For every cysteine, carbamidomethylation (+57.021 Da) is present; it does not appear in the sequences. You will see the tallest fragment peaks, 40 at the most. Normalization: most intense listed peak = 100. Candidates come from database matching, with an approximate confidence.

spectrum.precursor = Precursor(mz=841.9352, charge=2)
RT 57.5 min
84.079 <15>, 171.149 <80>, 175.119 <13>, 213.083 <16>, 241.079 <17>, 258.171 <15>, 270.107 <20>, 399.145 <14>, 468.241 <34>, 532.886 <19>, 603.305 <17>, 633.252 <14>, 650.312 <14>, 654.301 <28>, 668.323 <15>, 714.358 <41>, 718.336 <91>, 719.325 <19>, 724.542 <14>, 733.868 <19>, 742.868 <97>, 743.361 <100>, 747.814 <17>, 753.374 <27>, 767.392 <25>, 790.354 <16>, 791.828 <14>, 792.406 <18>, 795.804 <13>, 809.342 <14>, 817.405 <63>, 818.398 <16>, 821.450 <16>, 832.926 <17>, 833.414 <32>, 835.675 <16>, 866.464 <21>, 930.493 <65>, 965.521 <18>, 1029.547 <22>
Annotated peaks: {"a2": 171.15, "y1": 175.12, "int(GPD)": 270.11, "b5": 468.24, "y5": 603.31, "b7": 654.30, "y13^2": 714.36, "y6": 718.34, "y14-H2O^2": 733.87, "y14^2": 742.87, "b8": 753.37, "y15^2": 792.41, "y7": 817.41, "precursor-H2O^2": 832.93, "precursor-NH3^2": 833.41, "b9": 866.46, "y8": 930.49, "b10": 965.52, "y9": 1029.55}
Possible identities:
  VVGPDGEVIVN(+0.98)GEEIR - 0.98
Molecular formula: C72H119N19O27; Monoisotopic mass: 1681.8523 Da; Precursor mass error: +2.1 ppm; Intensity explained: 63%; Source protein: Cytochrome B (norB, I3R6L7); Protein positions: 41-56; Organism: Haloferax mediterranei; Observed mass: 1681.856 Da

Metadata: In terms of species, the sample is from Haloferax mediterranei ATCC 33500. The study characterises the membrane proteome of the haloarchaeon Haloferax mediterranei grown anaerobically with nitrate (denitrifying conditions). Membranes were solubilised with Triton X-100 into micelles, which were enriched for denitrification enzymes by two anion-exchange chromatography steps, and the crude extract and eluates were analysed by LC-MS/MS. Conditions of this sample: strain: R-4 (ATCC 33500); material: membrane fraction (detergent micelles); genotype: wild type; treatment: anaerobic with 50 mM nitrate (denitrifying); time: 6 days anaerobic incubation; medium: 20% salt water with 0.5% yeast extract; extract: Triton X-100 solubilised membrane proteins; method: reversed-phase peptide LC, positive ESI QTOF, Auto MS/MS. Digested with trypsin. Note that fragmentation was by CID.